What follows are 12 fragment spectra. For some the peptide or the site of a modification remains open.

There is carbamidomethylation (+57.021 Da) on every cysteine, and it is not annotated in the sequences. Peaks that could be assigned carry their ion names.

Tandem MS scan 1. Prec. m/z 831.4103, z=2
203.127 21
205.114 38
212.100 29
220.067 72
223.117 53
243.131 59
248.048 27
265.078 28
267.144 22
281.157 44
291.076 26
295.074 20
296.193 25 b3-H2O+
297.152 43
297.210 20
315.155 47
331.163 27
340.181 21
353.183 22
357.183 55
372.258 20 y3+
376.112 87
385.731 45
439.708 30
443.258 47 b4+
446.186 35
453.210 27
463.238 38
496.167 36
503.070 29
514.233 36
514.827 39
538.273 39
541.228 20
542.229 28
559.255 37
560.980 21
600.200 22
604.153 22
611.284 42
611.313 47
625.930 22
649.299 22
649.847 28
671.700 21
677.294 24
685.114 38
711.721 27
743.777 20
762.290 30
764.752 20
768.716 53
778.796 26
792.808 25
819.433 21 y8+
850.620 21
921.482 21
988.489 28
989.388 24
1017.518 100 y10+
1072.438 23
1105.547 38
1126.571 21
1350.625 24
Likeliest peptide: LSIEDSPTSSADSKPK (fairly confident, 90%)

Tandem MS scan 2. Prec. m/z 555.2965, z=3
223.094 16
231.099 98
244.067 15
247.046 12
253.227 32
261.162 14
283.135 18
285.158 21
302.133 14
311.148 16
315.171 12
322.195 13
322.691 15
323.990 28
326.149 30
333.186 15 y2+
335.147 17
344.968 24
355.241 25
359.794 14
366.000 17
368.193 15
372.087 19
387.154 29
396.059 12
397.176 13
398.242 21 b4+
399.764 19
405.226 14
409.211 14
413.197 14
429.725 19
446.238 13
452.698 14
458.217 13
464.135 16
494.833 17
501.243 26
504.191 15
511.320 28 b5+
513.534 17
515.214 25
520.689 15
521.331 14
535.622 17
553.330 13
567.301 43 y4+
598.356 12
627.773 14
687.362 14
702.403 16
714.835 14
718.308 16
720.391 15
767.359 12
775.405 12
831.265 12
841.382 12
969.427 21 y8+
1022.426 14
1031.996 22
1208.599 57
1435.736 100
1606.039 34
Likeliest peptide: LLGNLIASEGEFSWK (fairly confident, 90%)

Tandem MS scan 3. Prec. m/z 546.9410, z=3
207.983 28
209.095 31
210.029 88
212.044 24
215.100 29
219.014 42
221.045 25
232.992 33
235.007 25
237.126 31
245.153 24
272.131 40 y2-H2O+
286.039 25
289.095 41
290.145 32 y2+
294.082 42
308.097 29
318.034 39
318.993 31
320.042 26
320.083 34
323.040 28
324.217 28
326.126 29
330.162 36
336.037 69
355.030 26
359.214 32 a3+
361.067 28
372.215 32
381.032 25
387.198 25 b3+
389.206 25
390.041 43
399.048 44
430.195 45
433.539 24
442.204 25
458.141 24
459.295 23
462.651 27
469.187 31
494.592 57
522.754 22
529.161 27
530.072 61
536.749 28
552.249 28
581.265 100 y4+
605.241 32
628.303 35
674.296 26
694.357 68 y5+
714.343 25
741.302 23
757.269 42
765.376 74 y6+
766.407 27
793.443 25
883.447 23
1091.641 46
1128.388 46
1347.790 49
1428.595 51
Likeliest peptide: LLCEMAGVALYQDR (fairly confident, 90%)

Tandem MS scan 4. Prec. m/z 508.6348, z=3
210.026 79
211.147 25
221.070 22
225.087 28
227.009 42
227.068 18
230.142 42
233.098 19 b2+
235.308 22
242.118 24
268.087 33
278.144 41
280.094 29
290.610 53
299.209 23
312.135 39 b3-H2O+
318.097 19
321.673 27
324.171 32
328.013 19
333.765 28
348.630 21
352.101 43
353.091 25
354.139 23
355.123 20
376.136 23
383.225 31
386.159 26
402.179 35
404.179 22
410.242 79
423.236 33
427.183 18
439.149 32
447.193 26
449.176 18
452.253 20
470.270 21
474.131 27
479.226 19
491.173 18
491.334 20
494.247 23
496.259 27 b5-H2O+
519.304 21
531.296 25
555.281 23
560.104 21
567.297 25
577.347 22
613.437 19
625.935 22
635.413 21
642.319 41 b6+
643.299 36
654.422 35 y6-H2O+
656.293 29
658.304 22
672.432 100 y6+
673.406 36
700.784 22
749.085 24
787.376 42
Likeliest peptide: MTPLAQPLPTLLTK (tentative, 60%); alternatively another sequence or form (tentative, 40%)

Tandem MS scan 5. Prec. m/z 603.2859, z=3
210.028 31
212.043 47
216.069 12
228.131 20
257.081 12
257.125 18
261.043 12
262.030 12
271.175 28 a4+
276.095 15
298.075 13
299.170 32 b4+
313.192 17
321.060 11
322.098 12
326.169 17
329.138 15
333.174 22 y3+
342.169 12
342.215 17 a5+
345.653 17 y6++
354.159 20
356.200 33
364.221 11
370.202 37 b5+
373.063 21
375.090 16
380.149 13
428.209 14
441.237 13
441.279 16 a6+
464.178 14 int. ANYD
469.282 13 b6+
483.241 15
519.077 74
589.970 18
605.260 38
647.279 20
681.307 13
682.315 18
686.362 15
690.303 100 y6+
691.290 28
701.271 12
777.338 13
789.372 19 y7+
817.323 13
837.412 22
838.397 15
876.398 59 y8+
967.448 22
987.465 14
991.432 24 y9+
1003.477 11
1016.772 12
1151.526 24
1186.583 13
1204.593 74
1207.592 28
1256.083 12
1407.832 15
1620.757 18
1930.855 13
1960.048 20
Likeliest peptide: AGGIAVANYDSVNENGEK (fairly confident, 90%)

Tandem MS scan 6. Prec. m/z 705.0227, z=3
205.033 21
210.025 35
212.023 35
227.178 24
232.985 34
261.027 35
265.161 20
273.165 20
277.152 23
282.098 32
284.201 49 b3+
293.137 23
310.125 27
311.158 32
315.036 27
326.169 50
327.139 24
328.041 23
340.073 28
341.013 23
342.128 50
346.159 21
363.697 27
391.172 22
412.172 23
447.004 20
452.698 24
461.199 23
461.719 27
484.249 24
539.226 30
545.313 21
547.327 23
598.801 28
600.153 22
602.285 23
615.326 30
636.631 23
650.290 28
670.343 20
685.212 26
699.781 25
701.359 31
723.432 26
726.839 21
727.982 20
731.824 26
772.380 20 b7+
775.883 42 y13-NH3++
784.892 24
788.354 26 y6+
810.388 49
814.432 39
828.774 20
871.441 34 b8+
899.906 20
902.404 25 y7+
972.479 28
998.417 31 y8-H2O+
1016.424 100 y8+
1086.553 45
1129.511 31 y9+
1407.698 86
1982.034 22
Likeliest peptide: GIIFDPEVLLNNDEFSYK (fairly confident, 90%)

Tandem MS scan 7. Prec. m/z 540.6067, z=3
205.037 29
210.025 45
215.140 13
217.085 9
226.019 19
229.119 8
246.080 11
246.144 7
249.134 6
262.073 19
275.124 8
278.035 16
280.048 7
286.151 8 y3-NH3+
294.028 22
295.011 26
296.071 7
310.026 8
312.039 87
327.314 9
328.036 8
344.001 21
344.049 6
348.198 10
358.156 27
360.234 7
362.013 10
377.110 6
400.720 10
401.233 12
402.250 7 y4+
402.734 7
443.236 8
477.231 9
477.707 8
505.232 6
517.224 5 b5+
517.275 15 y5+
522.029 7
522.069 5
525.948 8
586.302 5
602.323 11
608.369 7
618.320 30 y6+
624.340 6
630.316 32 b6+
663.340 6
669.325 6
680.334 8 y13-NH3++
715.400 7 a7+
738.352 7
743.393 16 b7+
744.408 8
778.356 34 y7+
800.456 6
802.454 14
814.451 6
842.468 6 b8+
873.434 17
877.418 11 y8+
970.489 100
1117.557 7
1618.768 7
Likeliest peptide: KDESGILVCTDVGAR (confident, 99%)

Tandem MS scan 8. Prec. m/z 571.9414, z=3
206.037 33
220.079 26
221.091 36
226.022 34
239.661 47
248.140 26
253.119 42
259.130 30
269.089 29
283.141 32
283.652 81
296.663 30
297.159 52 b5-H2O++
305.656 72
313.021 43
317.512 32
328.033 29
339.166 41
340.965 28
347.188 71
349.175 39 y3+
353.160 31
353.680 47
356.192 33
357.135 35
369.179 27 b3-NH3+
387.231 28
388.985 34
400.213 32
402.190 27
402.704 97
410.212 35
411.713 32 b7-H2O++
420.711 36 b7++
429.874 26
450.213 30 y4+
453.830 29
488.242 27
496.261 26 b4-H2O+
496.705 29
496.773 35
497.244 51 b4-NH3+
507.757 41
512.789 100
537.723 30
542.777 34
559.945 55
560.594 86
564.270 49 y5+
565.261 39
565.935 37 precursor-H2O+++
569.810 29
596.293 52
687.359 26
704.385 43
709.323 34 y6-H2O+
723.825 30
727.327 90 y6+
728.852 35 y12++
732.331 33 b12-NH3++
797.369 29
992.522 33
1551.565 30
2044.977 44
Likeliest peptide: QEKQPQTFYNTDSK (fairly confident, 90%)

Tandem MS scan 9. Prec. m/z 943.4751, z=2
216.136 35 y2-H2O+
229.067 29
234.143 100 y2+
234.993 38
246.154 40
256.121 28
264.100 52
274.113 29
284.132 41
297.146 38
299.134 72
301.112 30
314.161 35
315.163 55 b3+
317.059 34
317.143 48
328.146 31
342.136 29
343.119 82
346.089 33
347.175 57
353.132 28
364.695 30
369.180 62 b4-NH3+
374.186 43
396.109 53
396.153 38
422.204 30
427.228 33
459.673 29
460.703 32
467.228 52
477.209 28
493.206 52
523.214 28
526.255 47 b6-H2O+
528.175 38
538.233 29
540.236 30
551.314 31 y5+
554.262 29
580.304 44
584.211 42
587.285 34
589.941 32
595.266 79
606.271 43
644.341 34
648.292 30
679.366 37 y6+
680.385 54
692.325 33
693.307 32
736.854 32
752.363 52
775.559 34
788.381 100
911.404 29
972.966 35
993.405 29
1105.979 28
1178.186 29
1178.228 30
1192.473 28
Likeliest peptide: LNSASAVACGYLQAFVSK (tentative, 60%); alternatively another sequence or form (tentative, 40%)

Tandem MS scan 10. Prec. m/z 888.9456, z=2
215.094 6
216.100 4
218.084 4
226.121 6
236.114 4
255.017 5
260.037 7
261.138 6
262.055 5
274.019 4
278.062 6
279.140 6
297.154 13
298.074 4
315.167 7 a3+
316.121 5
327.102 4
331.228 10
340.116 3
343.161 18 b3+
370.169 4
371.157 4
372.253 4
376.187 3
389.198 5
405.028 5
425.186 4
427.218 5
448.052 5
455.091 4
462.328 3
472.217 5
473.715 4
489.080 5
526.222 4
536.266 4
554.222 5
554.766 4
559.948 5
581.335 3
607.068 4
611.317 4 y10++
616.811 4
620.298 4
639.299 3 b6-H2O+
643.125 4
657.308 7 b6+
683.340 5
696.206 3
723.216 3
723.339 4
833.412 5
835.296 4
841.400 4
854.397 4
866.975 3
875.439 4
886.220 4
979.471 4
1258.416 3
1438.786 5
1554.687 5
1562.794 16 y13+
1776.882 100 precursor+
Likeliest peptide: VDQVNTFLESSPERR (fairly confident, 90%)

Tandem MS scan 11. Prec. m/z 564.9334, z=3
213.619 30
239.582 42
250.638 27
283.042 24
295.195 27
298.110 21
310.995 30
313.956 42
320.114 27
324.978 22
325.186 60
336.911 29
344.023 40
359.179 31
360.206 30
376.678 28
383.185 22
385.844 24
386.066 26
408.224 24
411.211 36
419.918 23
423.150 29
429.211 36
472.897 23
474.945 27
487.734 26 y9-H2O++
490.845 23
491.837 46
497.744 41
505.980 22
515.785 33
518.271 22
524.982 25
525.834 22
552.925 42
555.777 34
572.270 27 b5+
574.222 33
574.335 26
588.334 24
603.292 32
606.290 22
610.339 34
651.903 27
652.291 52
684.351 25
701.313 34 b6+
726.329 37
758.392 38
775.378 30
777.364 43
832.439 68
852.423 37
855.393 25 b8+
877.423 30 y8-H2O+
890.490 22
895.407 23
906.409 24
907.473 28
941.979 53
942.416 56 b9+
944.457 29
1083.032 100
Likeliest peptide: KQEADEPGSVEYNAR (fairly confident, 90%)

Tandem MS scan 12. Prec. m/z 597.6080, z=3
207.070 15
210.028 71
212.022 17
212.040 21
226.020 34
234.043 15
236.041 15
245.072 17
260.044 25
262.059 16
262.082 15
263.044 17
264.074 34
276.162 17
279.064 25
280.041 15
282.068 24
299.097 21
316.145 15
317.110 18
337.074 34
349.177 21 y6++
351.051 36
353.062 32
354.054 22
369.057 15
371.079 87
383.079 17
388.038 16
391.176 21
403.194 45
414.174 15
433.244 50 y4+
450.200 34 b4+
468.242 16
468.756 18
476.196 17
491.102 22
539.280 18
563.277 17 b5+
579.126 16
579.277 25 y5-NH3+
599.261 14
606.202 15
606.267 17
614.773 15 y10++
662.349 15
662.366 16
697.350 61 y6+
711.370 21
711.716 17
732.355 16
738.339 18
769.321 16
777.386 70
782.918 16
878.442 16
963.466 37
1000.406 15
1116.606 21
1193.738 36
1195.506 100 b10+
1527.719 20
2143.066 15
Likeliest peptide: STNFLQNCETYSQAK (fairly confident, 90%)

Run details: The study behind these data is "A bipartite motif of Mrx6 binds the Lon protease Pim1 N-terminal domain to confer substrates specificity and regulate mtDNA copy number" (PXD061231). The sample is from Saccharomyces cerevisiae. Enzyme used for proteolysis: trypsin. These spectra were measured on impact II. Where isotope peaks gave a fragment's charge, it was converted to its singly charged m/z.